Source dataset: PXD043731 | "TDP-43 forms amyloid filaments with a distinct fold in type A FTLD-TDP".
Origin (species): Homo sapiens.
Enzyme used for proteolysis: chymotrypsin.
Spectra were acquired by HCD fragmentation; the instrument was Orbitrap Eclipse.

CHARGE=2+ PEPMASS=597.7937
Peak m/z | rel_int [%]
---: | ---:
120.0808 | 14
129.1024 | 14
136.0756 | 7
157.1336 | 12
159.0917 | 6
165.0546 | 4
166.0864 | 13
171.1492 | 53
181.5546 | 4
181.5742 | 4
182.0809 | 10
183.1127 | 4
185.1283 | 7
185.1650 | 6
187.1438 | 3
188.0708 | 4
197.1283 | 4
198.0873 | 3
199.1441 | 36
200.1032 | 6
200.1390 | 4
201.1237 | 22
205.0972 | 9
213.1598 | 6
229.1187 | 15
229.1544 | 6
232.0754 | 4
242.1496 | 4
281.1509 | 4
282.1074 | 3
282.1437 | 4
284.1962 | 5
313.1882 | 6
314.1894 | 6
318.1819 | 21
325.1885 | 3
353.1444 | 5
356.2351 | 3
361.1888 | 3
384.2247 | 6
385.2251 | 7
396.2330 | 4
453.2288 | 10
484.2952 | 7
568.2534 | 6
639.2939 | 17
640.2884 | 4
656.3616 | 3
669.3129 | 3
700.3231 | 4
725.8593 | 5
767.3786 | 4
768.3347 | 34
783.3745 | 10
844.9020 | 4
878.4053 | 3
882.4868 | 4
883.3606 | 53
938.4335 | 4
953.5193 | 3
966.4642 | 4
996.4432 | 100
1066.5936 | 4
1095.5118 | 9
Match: VVLDEADRMF, near certain, 99%
PTMs: none
Monoisotopic mass: 1193.5751 Da
Intensity explained: 60%
Cleavages seen: 8 of 9
Protein match: Probable ATP-dependent RNA helicase DDX46 (DDX46, Q7L014)
Taxon: Homo sapiens
Precursor neutral mass: 1193.573 Da
Assignments:
166.0864  y1
453.2288  y3
568.2534  y4
639.2939  y5
768.3347  y6
883.3606  y7
996.4432  y8
1095.5118  y9
199.1441  b2
171.1492  a2
185.1650  internal VL-CO
201.1237  internal LD-CO
213.1598  internal VL
229.1187  internal LD
120.0808  imm(F)